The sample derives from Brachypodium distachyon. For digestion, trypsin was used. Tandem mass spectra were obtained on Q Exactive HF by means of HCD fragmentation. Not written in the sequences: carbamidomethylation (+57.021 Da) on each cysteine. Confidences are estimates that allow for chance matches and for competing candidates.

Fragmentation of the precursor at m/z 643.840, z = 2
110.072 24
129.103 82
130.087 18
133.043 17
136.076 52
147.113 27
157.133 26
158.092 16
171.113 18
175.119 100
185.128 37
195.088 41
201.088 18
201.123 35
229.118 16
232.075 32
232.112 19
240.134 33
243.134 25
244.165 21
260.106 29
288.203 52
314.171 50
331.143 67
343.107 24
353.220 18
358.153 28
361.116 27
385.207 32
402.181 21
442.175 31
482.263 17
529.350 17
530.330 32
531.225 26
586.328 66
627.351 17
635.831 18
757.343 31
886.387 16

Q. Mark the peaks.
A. 175.119 y1+; 288.203 y2+; 530.330 y4+; 586.328 y10++; 229.118 b2+; 757.343 b7+; 886.387 b8+; 158.092 y1-NH3+; 627.351 y5-H2O+; 314.171 y5-H2O++; 201.123 a2+

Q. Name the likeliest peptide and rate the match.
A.
  DLAREGN[+0.9840]EIIR, 95%

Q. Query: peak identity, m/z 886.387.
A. The ion observed at m/z 886.387 is b8+. It represents the first 8 residues (DLAREGNE), charge 1+.

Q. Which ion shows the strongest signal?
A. m/z 175.119 = y1+; the last residue (R), charge 1+.